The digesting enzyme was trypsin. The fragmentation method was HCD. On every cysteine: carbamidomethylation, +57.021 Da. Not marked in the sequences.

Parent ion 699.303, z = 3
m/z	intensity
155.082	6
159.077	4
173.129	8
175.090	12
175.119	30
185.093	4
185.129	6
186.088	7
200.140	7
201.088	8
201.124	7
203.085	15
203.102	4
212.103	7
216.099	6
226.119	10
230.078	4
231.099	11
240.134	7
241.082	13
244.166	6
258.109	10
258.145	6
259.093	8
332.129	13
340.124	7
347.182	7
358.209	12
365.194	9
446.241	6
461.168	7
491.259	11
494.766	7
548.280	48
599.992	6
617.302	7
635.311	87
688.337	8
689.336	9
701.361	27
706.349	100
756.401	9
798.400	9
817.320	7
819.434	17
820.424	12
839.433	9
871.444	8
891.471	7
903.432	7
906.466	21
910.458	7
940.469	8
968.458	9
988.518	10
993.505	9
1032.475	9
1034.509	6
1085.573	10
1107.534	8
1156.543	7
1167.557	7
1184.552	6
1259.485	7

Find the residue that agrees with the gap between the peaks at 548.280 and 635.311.
Difference 87.031, in line with serine (S) (residue mass 87.032).

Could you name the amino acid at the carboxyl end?
Residue: arginine (R).

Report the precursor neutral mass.
2094.887 Da, obtained as 3 × (m/z − 1.00728).

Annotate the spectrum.
- 175.12: y(1)
- 491.26: y(4)
- 548.28: y(5)
- 635.31: y(6)
- 706.35: y(7)
- 819.43: y(8)
- 906.47: y(9)
- 993.51: y(10)
- 1107.53: y(12)
- 203.09: b(2)
- 332.13: b(3)
- 461.17: b(4)
- 817.32: b(9)
- 617.30: y(6)-H2O
- 688.34: y(7)-H2O
- 175.09: a(2)
- 159.08: int. AS
- 173.13: int. SL-CO
- 185.13: int. LA
- 186.09: int. GQ
- 201.09: int. AE
- 201.12: int. SL
- 216.10: int. ASG
- 230.08: int. GDG
- 231.10: int. EE-CO
- 241.08: int. EE-H2O
- 259.09: int. EE

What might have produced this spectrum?
MAEEGGGGQGDGGSSLASGSTQR (prob. 99%)

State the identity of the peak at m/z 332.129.
The m/z 332.129 peak is b(3), meaning the first 3 residues (MAE), charge 1+.

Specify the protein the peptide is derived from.
F-box only protein 28 (FBXO28, Q9NVF7), residues 9 to 31.

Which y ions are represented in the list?
y1, y4, y5, y6, y7, y8, y9, y10 and y12.